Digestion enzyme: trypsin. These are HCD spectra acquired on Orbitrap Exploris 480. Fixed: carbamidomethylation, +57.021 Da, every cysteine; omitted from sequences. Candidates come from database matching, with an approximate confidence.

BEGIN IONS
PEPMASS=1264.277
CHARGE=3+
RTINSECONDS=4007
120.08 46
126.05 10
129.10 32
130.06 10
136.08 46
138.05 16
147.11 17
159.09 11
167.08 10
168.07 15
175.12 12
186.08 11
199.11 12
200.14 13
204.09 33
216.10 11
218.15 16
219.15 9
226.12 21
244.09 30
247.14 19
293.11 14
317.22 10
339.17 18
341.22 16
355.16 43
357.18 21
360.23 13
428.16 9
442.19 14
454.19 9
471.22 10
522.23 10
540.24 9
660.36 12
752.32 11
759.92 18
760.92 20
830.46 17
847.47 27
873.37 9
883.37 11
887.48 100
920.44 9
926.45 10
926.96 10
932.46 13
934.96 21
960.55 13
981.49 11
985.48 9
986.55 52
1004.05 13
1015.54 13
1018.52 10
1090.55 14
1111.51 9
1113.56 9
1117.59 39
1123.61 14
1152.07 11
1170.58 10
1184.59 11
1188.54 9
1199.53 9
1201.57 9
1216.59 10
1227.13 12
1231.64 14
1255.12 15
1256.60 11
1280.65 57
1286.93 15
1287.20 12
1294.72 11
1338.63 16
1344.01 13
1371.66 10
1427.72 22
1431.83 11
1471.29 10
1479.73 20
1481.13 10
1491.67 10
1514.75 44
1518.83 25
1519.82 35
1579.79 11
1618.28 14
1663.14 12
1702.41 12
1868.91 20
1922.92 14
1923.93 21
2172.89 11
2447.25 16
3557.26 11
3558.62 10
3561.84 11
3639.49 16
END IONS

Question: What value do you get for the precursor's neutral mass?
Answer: With 1.00728 as the proton mass, (m/z − 1.00728) × 3 = 3789.809 Da.

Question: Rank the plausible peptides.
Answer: ENINSFQGLLDGKYDDLPEQSFYMVGGIDEVVAK
Reliability: 0.99

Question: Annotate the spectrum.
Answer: y1 = 147.11; y2 = 218.15; y3 = 317.22; y6 = 660.36; y8 = 830.46; y9 = 887.48; y10 = 986.55; y11 = 1117.59; y12 = 1280.65; y13 = 1427.72; y14 = 1514.75; y17 = 1868.91; y17^2 = 934.96; y27^2 = 1479.73; b2 = 244.09; b3 = 357.18; b4 = 471.22; b14 = 1579.79; b17 = 1922.92; y1-H2O = 129.10; y2-H2O = 200.14; y17-NH3^2 = 926.45; b3-H2O = 339.17; b4-NH3 = 454.19; b5-H2O = 540.24; b8-NH3 = 873.37; b9-H2O = 985.48; a2 = 216.10; internal-PEQ = 355.16; internal-PEQS = 442.19; internal-PEQSFY = 752.32; Imm-F = 120.08; Imm-Y = 136.08; b17 13C = 1923.93

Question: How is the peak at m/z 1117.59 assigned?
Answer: The peak at m/z 1117.59 is the ion y11, which here means the last 11 residues (MVGGIDEVVAK), charge 1+.

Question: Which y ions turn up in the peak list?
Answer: y1, y2, y3, y6, y8, y9, y10, y11, y12, y13, y14, y17 and y27.

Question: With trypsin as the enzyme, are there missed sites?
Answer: 1; cleavage was missed after K13.

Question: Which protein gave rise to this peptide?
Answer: ATP synthase subunit beta (DARMORV10_C03P04510.1, A0A816HVF7, Brassica napus), residues 513 to 546; it is shared, with other genes numbering 22.